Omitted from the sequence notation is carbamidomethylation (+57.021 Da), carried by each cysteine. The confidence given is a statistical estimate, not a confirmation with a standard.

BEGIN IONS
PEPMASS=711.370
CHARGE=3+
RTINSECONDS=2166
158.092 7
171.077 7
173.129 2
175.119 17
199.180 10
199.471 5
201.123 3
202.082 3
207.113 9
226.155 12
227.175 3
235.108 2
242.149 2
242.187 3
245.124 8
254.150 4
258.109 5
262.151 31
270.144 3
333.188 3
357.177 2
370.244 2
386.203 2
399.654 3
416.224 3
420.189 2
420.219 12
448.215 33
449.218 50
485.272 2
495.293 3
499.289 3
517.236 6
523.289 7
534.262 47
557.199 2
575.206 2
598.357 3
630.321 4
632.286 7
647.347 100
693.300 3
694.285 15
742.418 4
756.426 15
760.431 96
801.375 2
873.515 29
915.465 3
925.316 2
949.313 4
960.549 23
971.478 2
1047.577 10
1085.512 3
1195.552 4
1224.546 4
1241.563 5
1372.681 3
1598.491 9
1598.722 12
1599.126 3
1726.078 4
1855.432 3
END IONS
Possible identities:
  LKQEVSNDGNSSLIINSASR: high, 99%
Bond coverage: 15 of 19
From protein: Putative double-stranded rna-binding protein zn72d (A0A3Q0KNA3)
Residues: 243-262
Observed mass: 2131.088 Da
Matched peaks:
mz,ion
158.092,y1-17
173.129,SL-28 internal
175.119,y1
199.180,LI-28 internal
201.123,SL internal
202.082,SN internal
227.175,LI internal
242.187,b2
245.124,y2-17
258.109,QE internal
262.151,y2
333.188,y3
357.177,QEV internal
370.244,b3
386.203,KQE internal
420.219,y4
449.218,b8-17^2
485.272,KQEV internal
499.289,b4
517.236,y5-17
534.262,y5
598.357,b5
630.321,y6-17
647.347,y6
742.418,y7-18
760.431,y7
873.515,y8
960.549,y9
971.478,b9
1047.577,y10
1085.512,b10
1241.563,b12-18
1372.681,b13

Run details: Sample source (organism): Schistosoma mansoni. Conditions of this sample: material: esophageal fragment; time: adult, 45 days after mouse infection. The proteins had been digested by trypsin.